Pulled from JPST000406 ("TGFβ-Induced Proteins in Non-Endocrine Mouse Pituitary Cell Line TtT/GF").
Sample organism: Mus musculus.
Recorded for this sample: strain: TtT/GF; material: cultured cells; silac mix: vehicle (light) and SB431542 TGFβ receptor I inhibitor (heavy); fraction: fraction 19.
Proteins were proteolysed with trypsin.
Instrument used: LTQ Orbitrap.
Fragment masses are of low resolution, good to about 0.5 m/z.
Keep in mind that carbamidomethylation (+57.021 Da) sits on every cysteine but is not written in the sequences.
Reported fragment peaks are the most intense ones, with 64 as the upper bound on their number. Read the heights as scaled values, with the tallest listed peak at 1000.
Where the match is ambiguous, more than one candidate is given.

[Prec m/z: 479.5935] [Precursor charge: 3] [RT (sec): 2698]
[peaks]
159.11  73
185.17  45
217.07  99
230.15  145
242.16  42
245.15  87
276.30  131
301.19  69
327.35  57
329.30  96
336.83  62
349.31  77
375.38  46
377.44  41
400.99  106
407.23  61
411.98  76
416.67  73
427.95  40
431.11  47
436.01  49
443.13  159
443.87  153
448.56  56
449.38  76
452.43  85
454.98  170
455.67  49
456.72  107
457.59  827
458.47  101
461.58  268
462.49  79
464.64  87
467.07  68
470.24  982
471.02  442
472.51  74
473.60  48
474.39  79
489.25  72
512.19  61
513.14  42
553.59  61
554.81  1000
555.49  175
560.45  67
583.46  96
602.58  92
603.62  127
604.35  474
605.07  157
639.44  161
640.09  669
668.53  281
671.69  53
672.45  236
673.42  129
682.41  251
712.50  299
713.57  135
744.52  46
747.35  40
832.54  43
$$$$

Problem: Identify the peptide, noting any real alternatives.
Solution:
  TGAVYLCPLTAHK[+6.0201] - very high, 99%

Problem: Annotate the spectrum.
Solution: [(672.45, "y6"), (336.83, "y6 2+"), (832.54, "y7"), (416.67, "y7 2+"), (554.81, "y9 2+"), (604.35, "y10 2+"), (640.09, "y11 2+"), (668.53, "y12 2+"), (159.11, "b2"), (230.15, "b3"), (329.30, "b4"), (747.35, "b7-H2O"), (673.42, "y6 iso1")]

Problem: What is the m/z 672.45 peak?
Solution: Ion: y6. m/z: 672.45. Corresponds to the last 6 residues (PLTAHK), charge 1+.